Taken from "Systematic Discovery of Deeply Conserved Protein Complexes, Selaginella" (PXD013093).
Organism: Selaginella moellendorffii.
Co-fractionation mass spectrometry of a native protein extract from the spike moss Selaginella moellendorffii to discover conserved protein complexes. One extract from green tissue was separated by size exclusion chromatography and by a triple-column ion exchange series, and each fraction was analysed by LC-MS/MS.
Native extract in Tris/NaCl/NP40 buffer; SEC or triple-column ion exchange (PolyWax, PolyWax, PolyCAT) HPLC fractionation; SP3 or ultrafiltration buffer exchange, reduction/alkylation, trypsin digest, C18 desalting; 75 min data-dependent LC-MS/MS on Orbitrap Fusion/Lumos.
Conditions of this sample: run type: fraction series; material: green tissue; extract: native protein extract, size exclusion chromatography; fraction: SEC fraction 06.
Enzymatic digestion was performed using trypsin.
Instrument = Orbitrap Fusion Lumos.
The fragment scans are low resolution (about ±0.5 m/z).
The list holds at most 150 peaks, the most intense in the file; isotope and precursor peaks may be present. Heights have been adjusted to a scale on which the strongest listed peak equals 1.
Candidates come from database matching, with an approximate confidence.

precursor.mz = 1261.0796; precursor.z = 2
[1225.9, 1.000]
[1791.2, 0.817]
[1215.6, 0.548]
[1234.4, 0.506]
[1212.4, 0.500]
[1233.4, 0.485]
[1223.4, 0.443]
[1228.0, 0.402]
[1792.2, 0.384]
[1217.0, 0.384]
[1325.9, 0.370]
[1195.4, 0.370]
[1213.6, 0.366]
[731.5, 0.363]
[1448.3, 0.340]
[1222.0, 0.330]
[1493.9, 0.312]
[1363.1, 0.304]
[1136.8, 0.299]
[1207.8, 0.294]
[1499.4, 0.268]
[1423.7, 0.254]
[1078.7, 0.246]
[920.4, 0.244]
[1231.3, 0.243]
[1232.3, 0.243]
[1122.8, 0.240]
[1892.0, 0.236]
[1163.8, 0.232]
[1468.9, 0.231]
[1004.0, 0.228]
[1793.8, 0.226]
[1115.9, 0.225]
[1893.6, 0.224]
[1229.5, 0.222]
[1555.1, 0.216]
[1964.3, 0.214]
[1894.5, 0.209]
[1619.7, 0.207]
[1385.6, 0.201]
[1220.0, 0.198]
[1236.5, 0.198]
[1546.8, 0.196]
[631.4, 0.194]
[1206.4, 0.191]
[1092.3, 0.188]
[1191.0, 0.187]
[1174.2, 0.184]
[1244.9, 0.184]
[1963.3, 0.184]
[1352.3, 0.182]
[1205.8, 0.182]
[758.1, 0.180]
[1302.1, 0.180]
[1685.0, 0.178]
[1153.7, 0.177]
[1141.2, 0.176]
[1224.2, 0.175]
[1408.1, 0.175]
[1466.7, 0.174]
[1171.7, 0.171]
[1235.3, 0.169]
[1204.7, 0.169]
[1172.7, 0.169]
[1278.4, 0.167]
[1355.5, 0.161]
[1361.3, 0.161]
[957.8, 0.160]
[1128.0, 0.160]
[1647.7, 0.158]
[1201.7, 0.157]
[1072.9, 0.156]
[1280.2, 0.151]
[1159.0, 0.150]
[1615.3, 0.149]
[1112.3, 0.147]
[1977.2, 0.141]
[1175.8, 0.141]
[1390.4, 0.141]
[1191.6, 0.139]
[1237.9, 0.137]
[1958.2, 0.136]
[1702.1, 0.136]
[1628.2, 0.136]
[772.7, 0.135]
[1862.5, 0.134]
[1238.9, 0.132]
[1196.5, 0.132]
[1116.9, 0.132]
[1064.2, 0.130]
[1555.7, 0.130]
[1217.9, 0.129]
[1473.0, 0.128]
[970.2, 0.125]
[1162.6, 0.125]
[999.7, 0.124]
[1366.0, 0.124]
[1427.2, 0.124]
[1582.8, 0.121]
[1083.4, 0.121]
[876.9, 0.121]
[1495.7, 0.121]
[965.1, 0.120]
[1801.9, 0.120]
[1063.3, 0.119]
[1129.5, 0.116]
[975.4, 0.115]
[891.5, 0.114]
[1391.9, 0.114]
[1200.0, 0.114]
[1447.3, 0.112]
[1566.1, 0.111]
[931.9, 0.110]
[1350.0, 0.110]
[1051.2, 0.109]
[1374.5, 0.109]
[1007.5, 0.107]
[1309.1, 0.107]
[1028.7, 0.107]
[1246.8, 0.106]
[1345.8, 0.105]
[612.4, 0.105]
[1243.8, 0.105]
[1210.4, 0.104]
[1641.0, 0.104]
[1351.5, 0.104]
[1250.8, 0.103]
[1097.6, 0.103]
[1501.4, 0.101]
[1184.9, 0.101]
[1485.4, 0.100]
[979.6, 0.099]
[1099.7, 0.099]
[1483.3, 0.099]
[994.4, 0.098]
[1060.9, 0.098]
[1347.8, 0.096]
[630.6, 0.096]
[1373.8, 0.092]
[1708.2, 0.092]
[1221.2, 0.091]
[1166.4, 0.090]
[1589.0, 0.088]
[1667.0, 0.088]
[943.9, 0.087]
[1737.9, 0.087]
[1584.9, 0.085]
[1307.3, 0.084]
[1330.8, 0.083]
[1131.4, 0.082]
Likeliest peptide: SAETAVATPEASPEAAEATTATASSEA
Probability: 90%
Mods: none
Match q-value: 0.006
What each peak is:
1791.2: y19
1792.2: y19 M+1
731.5: b8
1493.9: y16
1892.0: y20
1028.7: b11
612.4: b7-H2O
630.6: b7